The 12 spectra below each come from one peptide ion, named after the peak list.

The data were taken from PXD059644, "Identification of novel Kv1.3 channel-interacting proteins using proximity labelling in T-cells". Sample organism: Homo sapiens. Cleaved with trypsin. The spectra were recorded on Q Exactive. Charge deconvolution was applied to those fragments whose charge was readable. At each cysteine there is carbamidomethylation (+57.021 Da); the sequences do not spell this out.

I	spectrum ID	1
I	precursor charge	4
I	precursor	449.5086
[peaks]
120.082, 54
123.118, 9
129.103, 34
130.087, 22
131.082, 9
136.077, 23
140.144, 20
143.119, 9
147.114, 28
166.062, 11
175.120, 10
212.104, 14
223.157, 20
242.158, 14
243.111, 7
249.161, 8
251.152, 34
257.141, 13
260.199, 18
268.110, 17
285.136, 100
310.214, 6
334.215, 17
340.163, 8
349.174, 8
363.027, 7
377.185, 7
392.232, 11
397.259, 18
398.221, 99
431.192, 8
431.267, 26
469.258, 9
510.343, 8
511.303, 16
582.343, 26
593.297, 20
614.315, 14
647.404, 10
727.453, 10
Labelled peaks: y1 at 147.114; y2 at 260.199; y3 at 397.259; y4 at 510.343; y5 at 647.404; b2 at 285.136; b3 at 398.221; b4 at 511.303; b5 at 582.343; y1-18 at 129.103; y1-17 at 130.087; a2 at 257.141; int(PN) at 212.104; int(HL-28) at 223.157; int(NQ) at 243.111; int(HL) at 251.152; int(PNQ) at 340.163; F immonium at 120.082
Putative peptide: FHLIAPNQVQHIHIK
Estimated confidence: firm, 99%
Modified residues: none | Error: -0.0 ppm | Bond coverage: 9 of 14 | Protein: AP-4 complex subunit epsilon-1 (AP4E1, Q9UPM8) | Order not shown by the fragments: F1-H2, P6-Q10

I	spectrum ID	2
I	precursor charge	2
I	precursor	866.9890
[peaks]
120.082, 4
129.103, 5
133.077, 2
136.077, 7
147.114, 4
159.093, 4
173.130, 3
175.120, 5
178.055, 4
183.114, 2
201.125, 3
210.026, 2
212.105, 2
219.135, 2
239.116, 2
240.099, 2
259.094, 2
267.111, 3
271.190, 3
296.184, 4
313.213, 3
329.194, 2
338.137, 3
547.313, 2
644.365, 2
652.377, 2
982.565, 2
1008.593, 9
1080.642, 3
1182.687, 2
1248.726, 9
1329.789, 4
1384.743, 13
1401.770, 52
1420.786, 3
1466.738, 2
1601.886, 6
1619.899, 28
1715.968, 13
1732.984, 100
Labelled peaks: y2 at 219.135; y14 at 1420.786; b2 at 313.213; b13 at 1401.770; b15 at 1601.886; y2-18 at 201.125; b2-17 at 296.184; b5-17 at 547.313; b6-17 at 644.365; b9-17 at 982.565; b10-18 at 1080.642; b11-17 at 1182.687; b13-17 at 1384.743; parent at 1732.984
Putative peptide: RRPPGPPLQVTSDLSL
Estimated confidence: good, 90%
Modified residues: none | Error: +0.2 ppm | Bond coverage: 4 of 15 | Protein: Isoform 2 of Formin-like protein 1 (FMNL1, O95466-2) | Order not shown by the fragments: P3-D13

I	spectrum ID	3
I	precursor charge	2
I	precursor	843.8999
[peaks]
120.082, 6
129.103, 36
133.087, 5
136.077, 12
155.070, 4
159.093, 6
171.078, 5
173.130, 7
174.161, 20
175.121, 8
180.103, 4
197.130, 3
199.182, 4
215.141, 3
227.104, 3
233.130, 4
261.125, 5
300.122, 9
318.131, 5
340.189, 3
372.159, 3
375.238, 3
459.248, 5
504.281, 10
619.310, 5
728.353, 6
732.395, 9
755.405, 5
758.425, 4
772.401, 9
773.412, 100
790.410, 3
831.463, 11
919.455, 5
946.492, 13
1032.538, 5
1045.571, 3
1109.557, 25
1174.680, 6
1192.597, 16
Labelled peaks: y1 at 175.121; y3 at 375.238; y4 at 504.281; y5 at 619.310; y6 at 732.395; y7 at 831.463; y8 at 946.492; y9 at 1109.557; b3 at 318.131; y10-64 at 1192.597; b2-18 at 171.078; b3-18 at 300.122; Y immonium at 136.077
Putative peptide: TSELM(ox)YDVLDESLR
Estimated confidence: firm, 99%
Modified residues: oxidation on M5 | Error: +2.0 ppm | Bond coverage: 9 of 13 | Protein: AP-4 complex subunit epsilon-1 (AP4E1, Q9UPM8) | Order not shown by the fragments: T1-E3, L4-M5, S12-L13

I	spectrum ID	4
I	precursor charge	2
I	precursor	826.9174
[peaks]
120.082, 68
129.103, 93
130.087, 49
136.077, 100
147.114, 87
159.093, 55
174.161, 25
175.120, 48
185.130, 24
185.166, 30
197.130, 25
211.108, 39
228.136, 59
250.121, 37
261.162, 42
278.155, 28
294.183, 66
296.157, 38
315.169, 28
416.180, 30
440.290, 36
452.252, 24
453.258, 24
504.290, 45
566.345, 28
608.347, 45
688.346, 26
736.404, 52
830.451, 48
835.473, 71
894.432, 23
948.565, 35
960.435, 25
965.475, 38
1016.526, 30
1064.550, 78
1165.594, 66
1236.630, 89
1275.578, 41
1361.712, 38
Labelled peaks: y1 at 147.114; y2 at 294.183; y5 at 608.347; y6 at 736.404; y7 at 835.473; y8 at 948.565; b2 at 228.136; b3 at 315.169; y1-18 at 129.103; y1-17 at 130.087; y4-17 at 504.290; y12-64 at 1361.712; b2-17 at 211.108; F immonium at 120.082
Putative peptide: VQSM(ox)NEIVQSNLFK
Estimated confidence: firm, 99%
Modified residues: oxidation on M4 | Error: -2.2 ppm | Bond coverage: 8 of 13 | Protein: Dedicator of cytokinesis protein 2 (DOCK2, Q92608) | Order not shown by the fragments: V1-Q2, M4-E6, S10-L12

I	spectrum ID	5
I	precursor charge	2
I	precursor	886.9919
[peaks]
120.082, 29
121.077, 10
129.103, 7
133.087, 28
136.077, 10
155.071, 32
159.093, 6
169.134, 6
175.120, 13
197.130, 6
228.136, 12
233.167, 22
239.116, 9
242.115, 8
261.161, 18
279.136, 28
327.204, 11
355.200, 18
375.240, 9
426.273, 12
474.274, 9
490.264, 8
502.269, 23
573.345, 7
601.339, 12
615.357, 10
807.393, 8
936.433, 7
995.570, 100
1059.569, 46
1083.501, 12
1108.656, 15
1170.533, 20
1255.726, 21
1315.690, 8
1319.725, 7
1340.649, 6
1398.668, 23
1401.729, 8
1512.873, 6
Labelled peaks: y1 at 175.120; y11 at 1059.569; y13 at 1319.725; b2 at 197.130; b6 at 601.339; y11-64 at 995.570; y12-64 at 1108.656; y13-64 at 1255.726; y16-64 at 1512.873; a2 at 169.134; a6 at 573.345; F immonium at 120.082
Putative peptide: VPSGLFIPSM(ox)AIGAIAGR
Estimated confidence: good, 90%
Modified residues: oxidation on M10 | Error: +2.1 ppm | Bond coverage: 5 of 17 | Protein: H(+)/Cl(-) exchange transporter 3 (CLCN3, P51790) | Order not shown by the fragments: V1-P2, S3-L5, P8-G17

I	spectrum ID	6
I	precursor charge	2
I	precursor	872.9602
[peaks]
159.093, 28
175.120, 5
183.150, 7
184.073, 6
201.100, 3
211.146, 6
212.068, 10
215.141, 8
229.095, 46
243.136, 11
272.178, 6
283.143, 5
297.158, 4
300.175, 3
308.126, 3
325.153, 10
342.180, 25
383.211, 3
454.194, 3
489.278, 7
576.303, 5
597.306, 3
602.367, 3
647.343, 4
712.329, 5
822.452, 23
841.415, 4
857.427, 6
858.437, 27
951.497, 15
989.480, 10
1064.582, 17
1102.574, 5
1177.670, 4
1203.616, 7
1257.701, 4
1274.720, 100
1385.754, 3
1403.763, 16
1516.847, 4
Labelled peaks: y1 at 175.120; y4 at 489.278; y5 at 602.367; y7 at 822.452; y8 at 951.497; y9 at 1064.582; y10 at 1177.670; y11 at 1274.720; y12 at 1403.763; y13 at 1516.847; b2 at 229.095; b3 at 342.180; y11-17 at 1257.701; y12-18 at 1385.754; b2-17 at 212.068; b3-17 at 325.153; b4-17 at 454.194; a2 at 201.100; int(PI-28) at 183.150; int(PI) at 211.146; int(LE-28) at 215.141; int(LE) at 243.136
Putative peptide: NNLEPILEGYISNLR
Estimated confidence: good, 90%
Modified residues: none | Error: -5.6 ppm | Bond coverage: 10 of 14 | Order not shown by the fragments: G9-Y10, S12-L14

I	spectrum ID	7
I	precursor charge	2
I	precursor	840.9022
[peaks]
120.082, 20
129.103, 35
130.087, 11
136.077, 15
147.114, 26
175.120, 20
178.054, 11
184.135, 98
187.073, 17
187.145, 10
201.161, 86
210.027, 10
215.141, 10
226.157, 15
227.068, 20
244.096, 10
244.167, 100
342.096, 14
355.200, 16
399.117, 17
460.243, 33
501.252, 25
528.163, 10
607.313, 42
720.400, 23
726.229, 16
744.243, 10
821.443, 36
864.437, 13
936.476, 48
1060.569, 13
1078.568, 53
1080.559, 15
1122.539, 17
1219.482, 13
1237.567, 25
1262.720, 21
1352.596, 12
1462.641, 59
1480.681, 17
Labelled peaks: y1 at 175.120; y9 at 1122.539; y10 at 1237.567; Y immonium at 136.077
Putative peptide: KWEDSETPKQNYR
Estimated confidence: good, 90%
Modified residues: none | Error: -0.3 ppm | Bond coverage: 3 of 12 | Protein: Transcription factor HIVEP2 (HIVEP2, P31629) | Order not shown by the fragments: K1-E3, S5-Y12

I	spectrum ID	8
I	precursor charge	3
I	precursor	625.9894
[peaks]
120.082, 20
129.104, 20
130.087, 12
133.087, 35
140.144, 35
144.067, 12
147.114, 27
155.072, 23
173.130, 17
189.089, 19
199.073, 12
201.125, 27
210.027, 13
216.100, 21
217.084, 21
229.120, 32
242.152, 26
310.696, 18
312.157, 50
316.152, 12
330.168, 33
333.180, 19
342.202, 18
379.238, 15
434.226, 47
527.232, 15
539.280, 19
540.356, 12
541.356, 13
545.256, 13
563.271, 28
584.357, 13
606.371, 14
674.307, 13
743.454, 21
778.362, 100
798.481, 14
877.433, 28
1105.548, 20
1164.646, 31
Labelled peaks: y1 at 147.114; y3 at 333.180; y4 at 434.226; y5 at 563.271; y7 at 778.362; y8 at 877.433; y10 at 1105.548; b2 at 217.084; b3 at 330.168; y1-18 at 129.104; y1-17 at 130.087; y3-17 at 316.152; y5-18 at 545.256; y6-17 at 674.307; b2-18 at 199.073; b3-18 at 312.157; a2 at 189.089; int(TV-28) at 173.130; int(TV) at 201.125; int(SQ) at 216.100; int(DL) at 229.120; int(LQ) at 242.152
Putative peptide: DTILQTVDLVSQETGEK
Estimated confidence: firm, 99%
Modified residues: none | Error: -0.5 ppm | Bond coverage: 9 of 16 | Protein: STE20-like serine/threonine-protein kinase (SLK, Q9H2G2) | Order not shown by the fragments: D1-T2, L4-V7, D8-L9, S11-Q12, G15-E16

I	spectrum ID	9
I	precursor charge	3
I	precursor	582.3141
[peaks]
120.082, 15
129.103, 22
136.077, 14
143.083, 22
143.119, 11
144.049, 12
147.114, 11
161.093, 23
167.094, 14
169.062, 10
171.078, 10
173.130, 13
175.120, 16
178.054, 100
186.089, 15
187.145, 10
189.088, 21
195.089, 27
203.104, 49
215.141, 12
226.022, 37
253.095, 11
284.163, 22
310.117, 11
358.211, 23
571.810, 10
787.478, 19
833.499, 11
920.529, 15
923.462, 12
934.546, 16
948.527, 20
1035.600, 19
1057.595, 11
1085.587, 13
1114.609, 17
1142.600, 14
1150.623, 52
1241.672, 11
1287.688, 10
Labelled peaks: y1 at 147.114; b2 at 186.089; b11 at 1085.587; b12 at 1142.600; b12^2 at 571.810; y1-18 at 129.103; b2-17 at 169.062; a11 at 1057.595; F immonium at 120.082
Putative peptide: QGAFLVNAARGGLVDEK
Estimated confidence: good, 90%
Modified residues: none | Error: -3.6 ppm | Bond coverage: 4 of 16 | Protein: C-terminal-binding protein 2 (CTBP2, P56545) | Order not shown by the fragments: Q1-G2, A3-G11, L13-E16

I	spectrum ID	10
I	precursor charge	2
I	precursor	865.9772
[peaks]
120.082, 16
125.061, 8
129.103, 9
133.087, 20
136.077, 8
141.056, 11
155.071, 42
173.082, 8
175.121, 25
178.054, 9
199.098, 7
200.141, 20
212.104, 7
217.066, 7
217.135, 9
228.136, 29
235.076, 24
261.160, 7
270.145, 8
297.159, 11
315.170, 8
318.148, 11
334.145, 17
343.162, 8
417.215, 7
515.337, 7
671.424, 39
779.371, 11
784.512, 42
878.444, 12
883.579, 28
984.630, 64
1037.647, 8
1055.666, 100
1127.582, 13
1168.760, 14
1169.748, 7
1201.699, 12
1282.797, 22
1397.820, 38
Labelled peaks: y1 at 175.121; y4 at 515.337; y6 at 671.424; y7 at 784.512; y8 at 883.579; y9 at 984.630; y10 at 1055.666; y11 at 1168.760; y12 at 1282.797; y13 at 1397.820; b2 at 235.076; b3 at 334.145; y10-18 at 1037.647; b2-18 at 217.066; b3-64 at 270.145; int(NL-28) at 200.141; int(NL) at 228.136; int(DNL) at 343.162
Putative peptide: M(ox)SVDNLATVIGVNLIR
Estimated confidence: firm, 99%
Modified residues: oxidation on M1 | Error: +0.1 ppm | Bond coverage: 11 of 15 | Protein: Rho GTPase-activating protein 25 (ARHGAP25, P42331) | Order not shown by the fragments: M1-S2, G11-V12, N13-I15

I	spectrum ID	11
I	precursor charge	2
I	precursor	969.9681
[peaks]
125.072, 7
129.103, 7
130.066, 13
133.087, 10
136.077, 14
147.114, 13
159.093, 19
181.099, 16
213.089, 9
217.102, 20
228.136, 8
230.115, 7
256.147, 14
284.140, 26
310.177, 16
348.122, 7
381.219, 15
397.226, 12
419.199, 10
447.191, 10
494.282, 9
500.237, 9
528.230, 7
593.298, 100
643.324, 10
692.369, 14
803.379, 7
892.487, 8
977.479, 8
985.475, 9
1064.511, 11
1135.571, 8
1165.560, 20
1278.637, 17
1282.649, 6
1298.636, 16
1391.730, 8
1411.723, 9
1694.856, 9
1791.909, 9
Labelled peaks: y1 at 147.114; y2 at 310.177; y3 at 381.219; y5 at 593.298; y6 at 692.369; y8 at 892.487; y10 at 1135.571; y11 at 1298.636; y12 at 1411.723; y14 at 1694.856; y15 at 1791.909; b4 at 528.230; y1-18 at 129.103; b2-64 at 181.099; b11-64 at 1282.649; a2 at 217.102; a4 at 500.237; int(PD) at 213.089; int(PW-28) at 256.147; int(PW) at 284.140; int(PWI) at 397.226; int(PDAY) at 447.191; int(PPWI) at 494.282; int(PWIYNE) at 803.379; Y immonium at 136.077; W immonium at 159.093
Putative peptide: M(ox)PPWIYNESLVPDAYK
Estimated confidence: firm, 99%
Modified residues: oxidation on M1 | Error: -0.9 ppm | Bond coverage: 11 of 15 | Protein: Synergin gamma (SYNRG, Q9UMZ2) | Order not shown by the fragments: P3-W4, N7-E8, S9-L10, P12-D13

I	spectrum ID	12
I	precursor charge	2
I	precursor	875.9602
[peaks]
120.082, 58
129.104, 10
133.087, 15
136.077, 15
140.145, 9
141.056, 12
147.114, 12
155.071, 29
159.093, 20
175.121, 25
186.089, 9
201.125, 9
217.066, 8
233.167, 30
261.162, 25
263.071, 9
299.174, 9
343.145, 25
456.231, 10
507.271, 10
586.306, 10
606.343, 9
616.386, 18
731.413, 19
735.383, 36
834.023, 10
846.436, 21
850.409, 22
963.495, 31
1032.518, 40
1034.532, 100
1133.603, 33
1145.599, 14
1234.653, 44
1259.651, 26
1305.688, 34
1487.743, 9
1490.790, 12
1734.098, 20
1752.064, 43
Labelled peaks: y1 at 175.121; y5 at 507.271; y6 at 606.343; y7 at 735.383; y8 at 850.409; y9 at 963.495; y10 at 1034.532; y11 at 1133.603; y12 at 1234.653; y13 at 1305.688; b2 at 261.162; b11 at 1145.599; a2 at 233.167; int(GQ) at 186.089; int(TV) at 201.125; int(LGQ) at 299.174; F immonium at 120.082
Putative peptide: FLGQATVALDEVFGAGR
Estimated confidence: firm, 99%
Modified residues: none | Error: +0.5 ppm | Bond coverage: 11 of 16 | Protein: Rab11 family-interacting protein 5 (RAB11FIP5, Q9BXF6) | Order not shown by the fragments: F1-L2, G3-Q4, F13-G16